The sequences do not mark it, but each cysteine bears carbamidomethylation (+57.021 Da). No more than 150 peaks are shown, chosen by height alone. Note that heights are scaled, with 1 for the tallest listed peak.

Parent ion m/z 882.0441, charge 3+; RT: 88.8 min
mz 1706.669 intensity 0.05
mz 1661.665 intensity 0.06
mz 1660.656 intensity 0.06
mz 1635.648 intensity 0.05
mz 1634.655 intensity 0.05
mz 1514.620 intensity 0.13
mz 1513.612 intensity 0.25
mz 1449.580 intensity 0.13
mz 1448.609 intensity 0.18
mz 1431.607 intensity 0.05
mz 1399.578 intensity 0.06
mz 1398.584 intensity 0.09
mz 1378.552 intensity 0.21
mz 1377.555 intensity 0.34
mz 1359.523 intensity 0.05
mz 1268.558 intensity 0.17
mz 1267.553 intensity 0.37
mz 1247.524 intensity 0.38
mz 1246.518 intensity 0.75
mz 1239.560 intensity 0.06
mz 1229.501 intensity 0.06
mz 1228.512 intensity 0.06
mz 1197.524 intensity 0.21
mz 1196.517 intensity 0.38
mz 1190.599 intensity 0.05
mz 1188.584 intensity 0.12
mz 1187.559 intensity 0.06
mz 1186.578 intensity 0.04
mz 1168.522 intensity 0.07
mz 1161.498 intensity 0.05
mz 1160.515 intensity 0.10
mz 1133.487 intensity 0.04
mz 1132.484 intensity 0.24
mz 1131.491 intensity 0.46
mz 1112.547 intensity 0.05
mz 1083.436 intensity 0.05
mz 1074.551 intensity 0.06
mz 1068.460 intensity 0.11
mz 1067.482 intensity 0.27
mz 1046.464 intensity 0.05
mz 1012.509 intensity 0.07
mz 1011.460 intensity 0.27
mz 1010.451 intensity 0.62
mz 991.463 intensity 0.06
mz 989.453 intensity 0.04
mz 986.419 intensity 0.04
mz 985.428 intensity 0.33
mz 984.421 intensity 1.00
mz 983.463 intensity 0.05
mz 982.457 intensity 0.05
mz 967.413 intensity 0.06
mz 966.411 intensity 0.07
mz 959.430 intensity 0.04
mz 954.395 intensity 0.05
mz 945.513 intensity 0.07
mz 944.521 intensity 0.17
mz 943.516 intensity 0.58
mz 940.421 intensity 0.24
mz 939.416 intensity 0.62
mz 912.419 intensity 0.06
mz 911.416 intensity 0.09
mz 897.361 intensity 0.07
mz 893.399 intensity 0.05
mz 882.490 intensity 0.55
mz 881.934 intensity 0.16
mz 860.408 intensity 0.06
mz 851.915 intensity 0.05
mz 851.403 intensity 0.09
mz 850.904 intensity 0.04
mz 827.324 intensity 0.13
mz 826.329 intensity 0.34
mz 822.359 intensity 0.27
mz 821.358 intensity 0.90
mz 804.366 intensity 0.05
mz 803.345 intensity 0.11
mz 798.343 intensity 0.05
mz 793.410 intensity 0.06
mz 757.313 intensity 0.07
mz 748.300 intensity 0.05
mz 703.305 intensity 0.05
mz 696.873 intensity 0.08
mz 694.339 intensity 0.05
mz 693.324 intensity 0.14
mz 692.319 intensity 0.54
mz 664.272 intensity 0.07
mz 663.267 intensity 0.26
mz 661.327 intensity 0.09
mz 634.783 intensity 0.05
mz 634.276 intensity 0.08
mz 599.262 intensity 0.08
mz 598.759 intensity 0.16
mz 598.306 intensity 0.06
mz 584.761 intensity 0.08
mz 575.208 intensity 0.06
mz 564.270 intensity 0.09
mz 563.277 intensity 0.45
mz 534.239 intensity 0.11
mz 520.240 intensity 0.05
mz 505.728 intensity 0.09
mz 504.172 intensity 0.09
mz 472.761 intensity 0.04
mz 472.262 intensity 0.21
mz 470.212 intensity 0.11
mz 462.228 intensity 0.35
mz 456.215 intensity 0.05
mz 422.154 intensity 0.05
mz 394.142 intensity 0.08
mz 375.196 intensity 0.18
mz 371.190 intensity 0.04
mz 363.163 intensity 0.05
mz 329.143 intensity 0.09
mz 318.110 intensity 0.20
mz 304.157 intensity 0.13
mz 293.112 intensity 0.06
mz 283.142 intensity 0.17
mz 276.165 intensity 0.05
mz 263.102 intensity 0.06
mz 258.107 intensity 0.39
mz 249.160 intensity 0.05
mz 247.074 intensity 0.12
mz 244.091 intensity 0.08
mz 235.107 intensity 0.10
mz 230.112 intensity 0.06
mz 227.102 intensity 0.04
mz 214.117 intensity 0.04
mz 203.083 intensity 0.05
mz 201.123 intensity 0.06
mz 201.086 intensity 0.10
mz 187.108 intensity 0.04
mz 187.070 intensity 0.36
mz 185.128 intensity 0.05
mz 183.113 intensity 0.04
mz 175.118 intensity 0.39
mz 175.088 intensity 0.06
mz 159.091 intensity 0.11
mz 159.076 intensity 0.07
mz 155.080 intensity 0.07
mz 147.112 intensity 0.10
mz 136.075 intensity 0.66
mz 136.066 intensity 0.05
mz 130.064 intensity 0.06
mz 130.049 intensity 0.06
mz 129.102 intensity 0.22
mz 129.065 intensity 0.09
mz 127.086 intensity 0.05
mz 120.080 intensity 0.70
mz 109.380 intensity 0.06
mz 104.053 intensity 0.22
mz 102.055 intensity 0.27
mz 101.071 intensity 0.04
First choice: FRDEDYLAGEAMDFYEETSAER
Probability: 0.99
Elemental formula: C114H162N28O43S; Theoretical neutral mass: 2643.1071 Da; Precursor error: +1.3 ppm; Cleavages seen: 17 of 21; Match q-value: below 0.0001; Neutral mass: 2643.110 Da; Stretches of unproven order: F1-D5
Fragment annotation: 984.42 [y8], 821.36 [y7], 1246.52 [y10], 120.08 [F immonium], 136.08 [Y immonium], 1010.45 [b8], 939.42 [b7], 692.32 [y6], 1131.49 [y9], 563.28 [y5], 175.12 [y1], 258.11 [internal AGE], 1247.52 [y10 isotope], 1196.52 [b10], 1267.55 [b11], 187.07 [internal GE], 462.23 [y4], 1377.56 [y11], 826.33 [b6], 985.43 [y8 isotope], 1067.48 [b9], 822.36 [y7 isotope], 102.06 [E immonium], 1011.46 [b8 isotope], 663.27 [b5], 1513.61 [b13], 940.42 [b7 isotope], 1132.48 [y9 isotope], 104.05 [M immonium], 1197.52 [b10 isotope], 1378.55 [y11 isotope], 318.11 [internal AMD], 1448.61 [y12], 375.20 [y3], 1268.56 [b11 isotope], 598.76 [b10++], 693.32 [y6 isotope], 1514.62 [b13 isotope], 304.16 [y2], 247.07 [internal MD], 470.21 [b7++], 534.24 [b9++], 803.35 [y7-H2O], 201.09 [internal EA], 235.11 [internal DF-CO], 129.07 [internal AG], 505.73 [b8++], 911.42 [a7], 329.14 [internal AGEA], 1398.58 [b12], 599.26 [b10++ isotope], 634.28 [b11++], 394.14 [internal MDF], 966.41 [y8-H2O], 159.08 [internal SA], 757.31 [b13++], 1168.52 [a10], 664.27 [b5 isotope], 1239.56 [a11], 967.41 [y8-H2O isotope], 1399.58 [b12 isotope], 263.10 [internal DF], 1228.51 [y10-H2O], 175.09 [internal AM-CO], 912.42 [a7 isotope], 293.11 [internal YE], 1229.50 [y10-NH3], 798.34 [a6], 634.78 [b11++ isotope], 203.08 [internal AM], 1634.66 [y14], 1083.44 [b18-NH3++], 422.15 [internal YEE], 982.46 [a8], 748.30 [b13-H2O++], 1635.65 [y14 isotope], 185.13 [internal LA], 983.46 [a8 isotope], 371.19 [internal LAGE], 1133.49 [y9 2nd isotope], 101.07 [internal AG-CO]

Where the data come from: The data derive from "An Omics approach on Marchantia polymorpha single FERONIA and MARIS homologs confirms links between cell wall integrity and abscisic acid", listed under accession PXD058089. Source species: Marchantia polymorpha. Conditions of this sample: run type: fraction series; material: thallus with rhizoids; pooled conditions: Tak-1, Tak-2, Mpfer-1, Mpmri-1; extract: strong cation exchange fractionation; fraction: SCX fraction 8. Digestion enzyme: trypsin. Precursors were fragmented using HCD; instrument: Q Exactive Plus.